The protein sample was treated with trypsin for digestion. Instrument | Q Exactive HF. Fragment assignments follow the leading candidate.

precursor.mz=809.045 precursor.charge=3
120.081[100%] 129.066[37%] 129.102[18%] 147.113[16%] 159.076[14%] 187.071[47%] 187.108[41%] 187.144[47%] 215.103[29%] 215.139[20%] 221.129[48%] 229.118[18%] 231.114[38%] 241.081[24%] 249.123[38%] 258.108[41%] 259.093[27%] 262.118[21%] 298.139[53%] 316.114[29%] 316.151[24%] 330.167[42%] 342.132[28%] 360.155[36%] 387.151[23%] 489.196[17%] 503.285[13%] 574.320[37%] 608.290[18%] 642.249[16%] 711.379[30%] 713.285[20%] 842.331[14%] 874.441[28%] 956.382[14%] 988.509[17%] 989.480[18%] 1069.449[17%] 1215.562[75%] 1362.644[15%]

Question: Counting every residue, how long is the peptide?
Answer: Residue count: 21.

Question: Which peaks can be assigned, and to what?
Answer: 120.081: F immonium | 129.066: b2 | 129.102: y1-18 | 147.113: y1 | 258.108: b3 | 298.139: internal DVT-18 | 316.114: internal GEE | 316.151: internal DVT | 330.167: internal TID | 342.132: internal PED | 387.151: b4 | 489.196: internal FPED | 503.285: y4 | 574.320: y5 | 608.290: y10^2 | 642.249: internal PEDYH | 711.379: y6 | 713.285: internal PEDYHA | 874.441: y7 | 1215.562: y10 | 1362.644: y11

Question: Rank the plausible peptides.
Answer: AGEEFTIDVTFPEDYHAENLK
How sure: 0.99

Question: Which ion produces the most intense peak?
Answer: m/z 120.081 is labelled F immonium, which refers to the immonium ion of phenylalanine.

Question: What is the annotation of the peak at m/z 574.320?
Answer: It is y5 at m/z 574.320: the last 5 residues (AENLK), charge 1+.